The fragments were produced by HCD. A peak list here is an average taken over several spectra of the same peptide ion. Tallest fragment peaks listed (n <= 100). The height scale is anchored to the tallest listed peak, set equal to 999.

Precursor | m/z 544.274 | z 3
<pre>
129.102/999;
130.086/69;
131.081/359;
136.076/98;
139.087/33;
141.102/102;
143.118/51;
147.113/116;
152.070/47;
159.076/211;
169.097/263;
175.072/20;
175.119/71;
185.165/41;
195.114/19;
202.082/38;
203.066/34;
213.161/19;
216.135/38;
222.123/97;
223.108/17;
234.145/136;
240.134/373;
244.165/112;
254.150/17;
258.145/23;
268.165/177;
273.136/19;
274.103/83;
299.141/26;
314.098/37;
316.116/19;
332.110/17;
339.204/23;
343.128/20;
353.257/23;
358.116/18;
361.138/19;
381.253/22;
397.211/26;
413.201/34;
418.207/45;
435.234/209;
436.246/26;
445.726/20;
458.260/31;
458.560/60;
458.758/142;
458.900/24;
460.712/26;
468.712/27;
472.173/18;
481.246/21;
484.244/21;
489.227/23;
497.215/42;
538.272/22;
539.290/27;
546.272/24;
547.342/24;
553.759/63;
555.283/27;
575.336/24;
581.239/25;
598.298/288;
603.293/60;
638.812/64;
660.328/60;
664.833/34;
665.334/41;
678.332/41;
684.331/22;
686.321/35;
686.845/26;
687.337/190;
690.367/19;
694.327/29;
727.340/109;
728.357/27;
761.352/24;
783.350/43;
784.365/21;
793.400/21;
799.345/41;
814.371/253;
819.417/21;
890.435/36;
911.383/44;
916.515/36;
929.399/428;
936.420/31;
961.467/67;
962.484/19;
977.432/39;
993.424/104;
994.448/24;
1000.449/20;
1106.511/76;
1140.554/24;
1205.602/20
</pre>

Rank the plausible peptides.
EKPAVLGH[+15.9949]DEAAYSK
Estimated probability: 0.99

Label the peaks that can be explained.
[(129.102, "y1-H2O"), (240.134, "b2-H2O"), (169.097, "b3-H2O^2+"), (687.337, "y13^2+"), (268.165, "internal-PAV"), (234.145, "y2"), (147.113, "y1"), (993.424, "y9"), (136.076, "immonium Y"), (1106.511, "y10"), (130.086, "y1-NH3"), (638.812, "y12^2+"), (553.759, "y10^2+"), (458.560, "y13^3+"), (603.293, "y11^2+"), (783.350, "y7"), (497.215, "y9^2+"), (678.332, "y13-H2O^2+"), (216.135, "y2-H2O"), (468.712, "y8^2+"), (539.290, "y5"), (397.211, "y3"), (458.900, "y13^3+ 13C"), (258.145, "b2"), (339.204, "b7-H2O^2+"), (538.272, "precursor-H2O^3+"), (381.253, "internal-PAVL"), (784.365, "y7 13C"), (316.116, "internal-DEA"), (254.150, "b5-H2O^2+")]